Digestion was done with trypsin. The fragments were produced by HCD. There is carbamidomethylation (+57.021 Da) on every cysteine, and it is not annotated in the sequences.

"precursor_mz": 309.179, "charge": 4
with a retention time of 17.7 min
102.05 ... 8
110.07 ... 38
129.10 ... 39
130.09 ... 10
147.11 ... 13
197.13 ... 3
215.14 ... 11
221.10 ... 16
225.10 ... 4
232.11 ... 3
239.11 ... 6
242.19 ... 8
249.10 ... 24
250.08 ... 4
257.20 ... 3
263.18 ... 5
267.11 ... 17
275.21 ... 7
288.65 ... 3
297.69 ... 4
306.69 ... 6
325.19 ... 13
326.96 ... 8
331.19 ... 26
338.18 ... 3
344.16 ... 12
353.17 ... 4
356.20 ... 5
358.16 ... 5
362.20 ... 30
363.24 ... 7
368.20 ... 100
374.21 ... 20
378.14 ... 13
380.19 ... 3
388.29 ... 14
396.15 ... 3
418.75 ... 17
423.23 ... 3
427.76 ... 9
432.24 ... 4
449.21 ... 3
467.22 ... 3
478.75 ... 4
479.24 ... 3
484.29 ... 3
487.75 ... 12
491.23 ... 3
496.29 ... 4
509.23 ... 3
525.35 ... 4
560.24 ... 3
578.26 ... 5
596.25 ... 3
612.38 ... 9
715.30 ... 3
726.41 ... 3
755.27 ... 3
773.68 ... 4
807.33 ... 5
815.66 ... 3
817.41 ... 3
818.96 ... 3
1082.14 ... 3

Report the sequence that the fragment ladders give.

The neutral mass calculated from the precursor m/z 309.179 and charge 4+ is 1232.687 Da.

The y series is read from the C-terminus and starts from water plus a proton (19.018):
y1 147.11: +128.09 = K
y2 275.21: +128.10 = K
y3 388.29: +113.08 = L/I
y4 525.35: +137.06 = H
y5 612.38: +87.03 = S
From the end of the y ladder to the whole peptide (MH+): 621.31 = residues left unassigned

Here is the b series, read from the N-terminus and starting from a proton (1.007):
b ion 380.19: +379.18 = residues left unassigned
b ion 509.23: +129.04 = E

b 509.23 plus y 612.38 differs from the neutral mass plus two protons by 113.09 = L/I

These steps get as far as (379.18 Da)ELSHLKK, leaving the gaps open. L is written for L/I.

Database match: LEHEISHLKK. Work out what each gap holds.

The gap of 379.18 is LEH, calculated 379.186.
Peptide mass: 1232.688 Da (calculated).

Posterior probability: 0.99
Fragment annotation: 147.11 y1; 275.21 y2; 388.29 y3; 525.35 y4; 263.18 y4^2+; 612.38 y5; 306.69 y5^2+; 363.24 y6^2+; 427.76 y7^2+; 496.29 y8^2+; 331.19 y8^3+; 374.21 y9^3+; 380.19 b3; 509.23 b4; 129.10 y1-H2O; 130.09 y1-NH3; 257.20 y2-H2O; 297.69 y5-H2O^2+; 418.75 y7-H2O^2+; 491.23 b4-H2O; 215.14 a2; 338.18 internal ISH; 467.22 internal HEIS; 102.05 imm E; 110.07 imm H